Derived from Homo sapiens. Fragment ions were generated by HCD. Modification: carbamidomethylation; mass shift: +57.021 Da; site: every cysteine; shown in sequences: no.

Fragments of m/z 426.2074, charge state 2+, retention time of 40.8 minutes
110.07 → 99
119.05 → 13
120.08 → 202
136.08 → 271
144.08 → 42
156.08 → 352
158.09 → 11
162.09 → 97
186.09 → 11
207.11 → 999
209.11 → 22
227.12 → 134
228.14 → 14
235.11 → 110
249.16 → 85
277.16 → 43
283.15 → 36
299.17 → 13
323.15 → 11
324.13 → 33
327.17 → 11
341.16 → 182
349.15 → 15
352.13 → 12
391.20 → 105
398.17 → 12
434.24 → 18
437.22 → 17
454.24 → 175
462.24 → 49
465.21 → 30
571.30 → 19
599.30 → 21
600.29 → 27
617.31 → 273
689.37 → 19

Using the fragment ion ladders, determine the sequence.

In neutral form, the 2+ precursor at m/z 426.2074 has a mass of 850.400 Da.

y ions: C-terminus first, starting mass water plus a proton (19.018):
y1 156.08: +137.06 = H
y2 227.12: +71.04 = A
y3 341.16: +114.04 = N
y4 454.24: +113.08 = L/I
y5 617.31: +163.07 = Y
Beyond the last y ion, up to the whole peptide (MH+): 234.10 = a gap consistent with A + Y, or F + S, or H + P

b series | from N-terminus | start H+ (1.007):
b2 235.11: +234.10 = a gap consistent with A + Y, or F + S, or H + P
b3 398.17: +163.06 = Y

These singly charged ions give only part of the sequence: [gap 234.10]YLNAH. L stands for leucine or isoleucine, which have the same mass.

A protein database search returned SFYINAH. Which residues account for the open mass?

234.10: SF, 234.100 by calculation
Total: 850.397 Da calculated, 850.400 Da from the precursor.

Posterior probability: 0.99
Matched peaks: 110.07 is immonium H, 120.08 is immonium F, 136.08 is immonium Y, 156.08 is y1, 158.09 is internal NA-28, 186.09 is internal NA, 207.11 is a2, 209.11 is y2-18, 227.12 is y2, 228.14 is internal IN, 235.11 is b2, 249.16 is internal YI-28, 277.16 is internal YI, 299.17 is internal INA, 323.15 is y3-18, 324.13 is y3-17, 341.16 is y3, 391.20 is internal YIN, 398.17 is b3, 437.22 is y4-17, 454.24 is y4, 462.24 is internal YINA, 600.29 is y5-17, 617.31 is y5